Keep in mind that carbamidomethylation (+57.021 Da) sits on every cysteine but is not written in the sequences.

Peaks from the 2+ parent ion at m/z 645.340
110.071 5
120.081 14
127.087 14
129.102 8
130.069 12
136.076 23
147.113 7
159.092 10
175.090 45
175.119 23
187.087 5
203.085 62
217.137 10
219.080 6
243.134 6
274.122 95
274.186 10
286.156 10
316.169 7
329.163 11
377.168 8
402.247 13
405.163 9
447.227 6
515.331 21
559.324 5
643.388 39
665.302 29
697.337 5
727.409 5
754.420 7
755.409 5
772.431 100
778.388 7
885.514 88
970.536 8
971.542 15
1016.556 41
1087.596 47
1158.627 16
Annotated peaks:
772.431 → y6
274.122 → b3
885.514 → y7
203.085 → b2
1087.596 → y9
175.090 → a2
1016.556 → y8
643.388 → y5
175.119 → y1
515.331 → y4
1158.627 → y10
402.247 → y3
274.186 → y2
405.163 → b4
377.168 → a4
316.169 → int(AMI)
754.420 → y6-H2O
243.134 → int(IE)
755.409 → y6-NH3
Interpretation: MAAMIEQLQVR
ID confidence: 99%
Could also be: none found
PTMs: none | Explained intensity: 75% | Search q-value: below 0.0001 | Measured neutral mass: 1288.665 Da

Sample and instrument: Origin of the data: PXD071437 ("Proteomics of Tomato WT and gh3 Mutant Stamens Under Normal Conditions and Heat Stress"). Organism of origin: Solanum lycopersicum. Sample conditions: strain: Micro-Tom; material: stamens from 10 mm floral buds. Digested with trypsin. The instrument was Q Exactive.